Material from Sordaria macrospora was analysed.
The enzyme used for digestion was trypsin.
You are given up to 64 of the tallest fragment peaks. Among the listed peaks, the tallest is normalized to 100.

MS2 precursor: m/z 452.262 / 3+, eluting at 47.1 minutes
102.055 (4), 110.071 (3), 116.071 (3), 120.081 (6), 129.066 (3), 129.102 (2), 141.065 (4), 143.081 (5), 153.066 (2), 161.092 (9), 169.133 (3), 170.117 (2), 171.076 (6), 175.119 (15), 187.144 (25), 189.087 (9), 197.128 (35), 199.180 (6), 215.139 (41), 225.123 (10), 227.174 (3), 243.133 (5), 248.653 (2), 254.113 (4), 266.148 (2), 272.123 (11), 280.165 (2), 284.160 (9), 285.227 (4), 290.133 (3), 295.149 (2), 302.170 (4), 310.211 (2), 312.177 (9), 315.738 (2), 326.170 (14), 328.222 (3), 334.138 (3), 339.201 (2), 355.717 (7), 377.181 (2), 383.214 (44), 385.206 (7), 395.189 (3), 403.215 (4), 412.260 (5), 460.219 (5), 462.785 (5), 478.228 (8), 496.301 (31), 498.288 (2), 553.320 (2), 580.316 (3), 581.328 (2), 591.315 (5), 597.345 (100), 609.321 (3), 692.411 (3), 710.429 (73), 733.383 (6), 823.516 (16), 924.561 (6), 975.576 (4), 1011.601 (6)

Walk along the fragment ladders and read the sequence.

The neutral mass is 1353.764 Da for the 3+ precursor at m/z 452.262.

y series from the C-terminal end, starting value H2O + H+ (19.018):
y1 175.119: +156.101 = R
y2 312.177: +137.058 = H
y3 383.214: +71.037 = A
y4 496.301: +113.087 = L/I
y5 597.345: +101.044 = T
y6 710.429: +113.084 = L/I
y7 823.516: +113.087 = L/I
y8 924.561: +101.045 = T
y9 1011.601: +87.040 = S
End of the y ladder to MH+: 343.17 = a gap, left open

These singly charged ions give only part of the sequence: [343.17 Da]STLLTLAHR. Leu and Ile weigh the same, so both are written L.

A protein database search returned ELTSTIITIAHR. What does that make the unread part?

343.17 Da is ELT, whose residues add up to 343.174.
Calculated mass 1353.762 Da; observed 1353.764 Da.

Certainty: very strong
What each peak is:
597.345 → y5
710.429 → y6
383.214 → y3
215.139 → a2
496.301 → y4
823.516 → y7
175.119 → y1
326.170 → b3-H2O
272.123 → int(TST-H2O)
225.123 → b2-H2O
161.092 → int(TS-CO)
312.177 → y2
284.160 → int(LTS-H2O)
189.087 → int(TS)
355.717 → y6++
924.561 → y8
199.180 → int(II-CO)
171.076 → int(TS-H2O)
1011.601 → y9
243.133 → b2
412.260 → y7++
462.785 → y8++
403.215 → int(LTST)
302.170 → int(LTS)
102.055 → a1
110.071 → imm. H
580.316 → y5-NH3
290.133 → int(TST)
227.174 → int(II)
328.222 → int(TII)
295.149 → y2-NH3
310.211 → int(TII-H2O)
248.653 → y4++